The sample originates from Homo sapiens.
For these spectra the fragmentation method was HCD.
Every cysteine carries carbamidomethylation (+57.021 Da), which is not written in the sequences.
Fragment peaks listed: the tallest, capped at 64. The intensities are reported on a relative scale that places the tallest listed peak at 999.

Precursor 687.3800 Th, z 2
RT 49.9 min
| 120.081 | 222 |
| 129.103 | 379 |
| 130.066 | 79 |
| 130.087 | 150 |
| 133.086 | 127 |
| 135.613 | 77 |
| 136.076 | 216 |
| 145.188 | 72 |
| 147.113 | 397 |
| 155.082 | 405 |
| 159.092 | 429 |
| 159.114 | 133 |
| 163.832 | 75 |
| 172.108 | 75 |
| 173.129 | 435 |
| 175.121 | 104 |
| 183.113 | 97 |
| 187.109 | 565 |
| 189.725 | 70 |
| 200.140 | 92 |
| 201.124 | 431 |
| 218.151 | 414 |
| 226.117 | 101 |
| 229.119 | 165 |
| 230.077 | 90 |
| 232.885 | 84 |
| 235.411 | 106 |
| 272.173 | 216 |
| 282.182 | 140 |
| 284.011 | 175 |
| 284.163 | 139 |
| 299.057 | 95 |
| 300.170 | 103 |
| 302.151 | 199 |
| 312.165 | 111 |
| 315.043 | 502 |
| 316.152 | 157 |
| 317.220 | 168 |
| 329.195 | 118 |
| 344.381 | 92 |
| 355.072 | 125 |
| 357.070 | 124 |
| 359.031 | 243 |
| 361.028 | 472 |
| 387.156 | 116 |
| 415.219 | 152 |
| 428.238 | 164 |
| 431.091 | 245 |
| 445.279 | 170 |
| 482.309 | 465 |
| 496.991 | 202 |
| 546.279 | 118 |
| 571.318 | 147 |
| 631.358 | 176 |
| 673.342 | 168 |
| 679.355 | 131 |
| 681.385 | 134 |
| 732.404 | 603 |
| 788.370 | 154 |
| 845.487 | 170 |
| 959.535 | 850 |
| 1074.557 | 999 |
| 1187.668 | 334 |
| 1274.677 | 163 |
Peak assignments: 147.113 is y1 +K, 218.151 is y2 +A, 317.220 is y3 +V, 445.279 is y4 +Q, 631.358 is y5 +W, 732.404 is y6 +T, 845.487 is y7 +L, 959.535 is y9 +GG, 1074.557 is y10 +D, 1274.677 is y12 +SL, 187.109 is b2 +VS, 415.219 is b4 +LD, 129.103 is y1-18, 130.087 is y1-17, 200.140 is y2-18, 201.124 is y2-17, 282.182 is b3-18, 159.114 is a2, 229.119 is int LD, 230.077 is int DGG, 316.152 is int SLD, 159.092 is immonium W
Possible identities:
1) VSLDGGLTWQVAK, almost certain
Mods: none | Formula: C62H100N16O19 | Theoretical neutral mass: 1372.7351 Da | Precursor error: +7.6 ppm | Share of listed intensity explained: 48% | Protein: Sulfite oxidase, mitochondrial (SUOX, P51687) | Protein positions: 462-474 | Protein's organism: Homo sapiens | Neutral mass: 1372.745 Da